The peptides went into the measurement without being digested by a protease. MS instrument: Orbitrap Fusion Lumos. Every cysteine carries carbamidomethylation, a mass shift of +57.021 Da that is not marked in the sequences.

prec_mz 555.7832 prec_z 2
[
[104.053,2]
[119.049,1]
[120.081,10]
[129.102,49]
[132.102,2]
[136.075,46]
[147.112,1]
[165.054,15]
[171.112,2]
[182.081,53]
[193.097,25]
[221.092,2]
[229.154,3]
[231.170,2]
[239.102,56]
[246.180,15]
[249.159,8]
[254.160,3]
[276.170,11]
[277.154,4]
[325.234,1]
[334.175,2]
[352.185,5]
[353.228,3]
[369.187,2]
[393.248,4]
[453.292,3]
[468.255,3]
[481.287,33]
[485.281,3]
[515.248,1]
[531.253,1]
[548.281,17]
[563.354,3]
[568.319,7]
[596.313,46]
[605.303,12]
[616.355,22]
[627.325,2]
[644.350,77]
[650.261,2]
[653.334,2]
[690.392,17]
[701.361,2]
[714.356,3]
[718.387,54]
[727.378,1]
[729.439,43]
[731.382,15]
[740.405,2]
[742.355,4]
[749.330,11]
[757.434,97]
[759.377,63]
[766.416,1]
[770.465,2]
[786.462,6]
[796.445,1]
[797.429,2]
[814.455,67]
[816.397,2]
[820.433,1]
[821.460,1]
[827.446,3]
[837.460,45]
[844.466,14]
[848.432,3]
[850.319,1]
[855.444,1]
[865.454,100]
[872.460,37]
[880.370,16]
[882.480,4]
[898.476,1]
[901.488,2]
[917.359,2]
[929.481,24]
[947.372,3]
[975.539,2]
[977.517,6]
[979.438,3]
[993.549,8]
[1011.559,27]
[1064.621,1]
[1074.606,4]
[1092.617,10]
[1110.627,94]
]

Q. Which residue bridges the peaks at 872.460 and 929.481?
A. A difference of 57.021 is observed; it matches glycine (G), residue mass 57.021.

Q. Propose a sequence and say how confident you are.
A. DPRVQYLGY
Est. probability: 0.99

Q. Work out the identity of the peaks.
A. 182.081 (y1), 239.102 (y2), 352.185 (y3), 515.248 (y4), 898.476 (y7), 369.187 (b3), 468.255 (b4), 596.313 (b5), 759.377 (b6), 872.460 (b7), 929.481 (b8), 221.092 (y2-H2O), 334.175 (y3-H2O), 742.355 (b6-NH3), 568.319 (a5), 731.382 (a6), 844.466 (a7), 901.488 (a8), 353.228 (internal-PRV), 481.287 (internal-PRVQ), 644.350 (internal-PRVQY), 757.434 (internal-PRVQYL), 136.075 (Imm-Y)

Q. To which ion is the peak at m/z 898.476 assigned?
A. The ion at m/z 898.476 is y7, corresponding to the last 7 residues (RVQYLGY), charge 1+.